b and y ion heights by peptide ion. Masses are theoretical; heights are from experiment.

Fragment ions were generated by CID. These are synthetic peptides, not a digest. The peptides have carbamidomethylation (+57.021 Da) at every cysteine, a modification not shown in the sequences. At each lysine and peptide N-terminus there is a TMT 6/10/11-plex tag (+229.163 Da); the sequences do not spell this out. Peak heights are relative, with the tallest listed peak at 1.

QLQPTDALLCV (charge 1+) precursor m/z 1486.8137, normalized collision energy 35
• m/z: 912.499 | I: 1.00 (b6)
• m/z: 1209.704 | I: 0.81 (b9)
• m/z: 1096.620 | I: 0.69 (b8)
• m/z: 599.371 | I: 0.51 (b3)
• m/z: 983.536 | I: 0.44 (b7)
• m/z: 1369.735 | I: 0.43 (b10)
• m/z: 888.450 | I: 0.09 (y8)
• m/z: 797.472 | I: 0.07 (b5)
• m/z: 471.313 | I: 0.06 (b2)
• m/z: 1129.592 | I: 0.02 (y10)
• m/z: 696.424 | I: 0.01 (b4)
• m/z: 1016.508 | I: 0.01 (y9)

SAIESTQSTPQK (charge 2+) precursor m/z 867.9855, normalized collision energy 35
• m/z: 601.387 | I: 1.00 (y3)
• m/z: 630.366 | I: 0.36 (b4)
• m/z: 1105.605 | I: 0.32 (y8)
• m/z: 789.467 | I: 0.30 (y5)
• m/z: 1134.584 | I: 0.29 (b9)
• m/z: 1234.648 | I: 0.23 (y9)
• m/z: 946.504 | I: 0.22 (b7)
• m/z: 501.323 | I: 0.21 (b3)
• m/z: 376.276 | I: 0.20 (y1)
• m/z: 388.239 | I: 0.18 (b2)
• m/z: 702.435 | I: 0.18 (y4)
• m/z: 1033.536 | I: 0.18 (b8)
• m/z: 717.398 | I: 0.15 (b5)
• m/z: 1018.573 | I: 0.14 (y7)
• m/z: 818.446 | I: 0.11 (b6)
• m/z: 917.525 | I: 0.10 (y6)
• m/z: 1347.732 | I: 0.08 (y10)
• m/z: 317.202 | I: 0.07 (b1)
• m/z: 1359.695 | I: 0.07 (b11)
• m/z: 1418.769 | I: 0.05 (y11)
• m/z: 504.334 | I: 0.04 (y2)

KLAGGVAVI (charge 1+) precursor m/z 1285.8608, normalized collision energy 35
• m/z: 1154.766 | I: 1.00 (b8)
• m/z: 1055.698 | I: 0.80 (b7)
• m/z: 984.661 | I: 0.55 (b6)
• m/z: 885.592 | I: 0.28 (b5)
• m/z: 587.428 | I: 0.27 (b1)
• m/z: 771.549 | I: 0.22 (b3)
• m/z: 700.512 | I: 0.18 (b2)
• m/z: 828.571 | I: 0.11 (b4)
• m/z: 586.356 | I: 0.01 (y7)
• m/z: 699.440 | I: 0.01 (y8)